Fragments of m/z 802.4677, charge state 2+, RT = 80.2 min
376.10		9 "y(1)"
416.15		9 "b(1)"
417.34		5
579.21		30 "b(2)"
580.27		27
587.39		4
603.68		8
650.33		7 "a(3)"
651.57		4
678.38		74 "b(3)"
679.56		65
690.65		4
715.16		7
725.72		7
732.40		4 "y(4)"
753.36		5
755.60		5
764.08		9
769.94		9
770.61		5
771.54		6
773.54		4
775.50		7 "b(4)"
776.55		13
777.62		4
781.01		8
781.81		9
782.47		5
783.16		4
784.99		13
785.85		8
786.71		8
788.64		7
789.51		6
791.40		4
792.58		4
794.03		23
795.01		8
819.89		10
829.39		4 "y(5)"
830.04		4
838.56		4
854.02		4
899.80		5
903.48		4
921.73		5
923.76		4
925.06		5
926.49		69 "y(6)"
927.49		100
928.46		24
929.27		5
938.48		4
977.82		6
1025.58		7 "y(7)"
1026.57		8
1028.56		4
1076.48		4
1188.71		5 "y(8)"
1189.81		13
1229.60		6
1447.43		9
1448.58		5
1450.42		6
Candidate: [+229.1629]-WYVPPEQVK[+229.1629]
Estimated confidence: almost certain, 99%
Mods: a TMT 6/10/11-plex tag on the N-terminus and a TMT 6/10/11-plex tag on K9 | Molecular formula: C72[13C]8H120N14[15N]2O18 | Calculated monoisotopic mass: 1602.9176 Da | Backbone bonds with an ion: 6 of 8 | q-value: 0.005 | Protein's organism: Mus musculus | Measured neutral mass: 1602.921 Da | Residues whose order the peaks leave open: E6-V8

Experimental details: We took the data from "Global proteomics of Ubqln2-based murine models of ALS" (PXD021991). Organisms in this study: Homo sapiens and Mus musculus. Sample conditions: material: hippocampus; tmt channels: Ubqln2 knockout and wild type littermates mixed; method: TMT10-plex SPS-MS3, Orbitrap Fusion; fraction: 2. Proteolytic enzyme: trypsin. The method of fragmentation was CID. Fragment tolerance: 0.5 m/z.